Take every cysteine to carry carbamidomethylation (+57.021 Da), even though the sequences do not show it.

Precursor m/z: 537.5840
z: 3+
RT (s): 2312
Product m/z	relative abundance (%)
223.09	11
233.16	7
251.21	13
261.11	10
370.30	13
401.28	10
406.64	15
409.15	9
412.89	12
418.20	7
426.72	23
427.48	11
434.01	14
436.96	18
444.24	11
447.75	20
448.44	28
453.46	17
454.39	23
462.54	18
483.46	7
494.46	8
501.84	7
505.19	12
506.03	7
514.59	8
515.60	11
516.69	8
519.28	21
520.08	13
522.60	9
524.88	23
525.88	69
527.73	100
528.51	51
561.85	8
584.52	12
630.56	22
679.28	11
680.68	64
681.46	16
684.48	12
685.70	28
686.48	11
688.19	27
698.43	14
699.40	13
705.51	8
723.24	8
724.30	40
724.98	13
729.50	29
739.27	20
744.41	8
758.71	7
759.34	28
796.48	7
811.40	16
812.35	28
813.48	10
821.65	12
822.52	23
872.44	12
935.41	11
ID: YSTHLHLAEDCMK[+6.0201]
Conf.: 0.99
Mods: a heavy SILAC label on K13
Error: -1.4 ppm
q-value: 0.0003
Source protein: Syntaxin-binding protein 1 (Stxbp1, O08599)
Residues: 344-356
Residues whose order the peaks leave open: E9-D10, C11-K13
Fragment ions:
b2-H2O+ 233.16
b2+ 251.21
b6++ 370.30
b7++ 426.72
y7++ 436.96
y3+ 444.24
b8++ 462.54
y12+++ 483.46
y8++ 505.19
y9++ 561.85
b10++ 584.52
y10++ 630.56
y11++ 680.68
y5+ 688.19
y12++ 724.30
b6+ 739.27
y6+ 759.34
y7+ 872.44

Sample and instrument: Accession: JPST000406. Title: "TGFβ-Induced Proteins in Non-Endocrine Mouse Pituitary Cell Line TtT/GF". Taxonomy: Mus musculus. Protease for the digest: trypsin. The peptides were measured on LTQ Orbitrap. Low-resolution MS/MS; allow 0.5 m/z on fragment masses.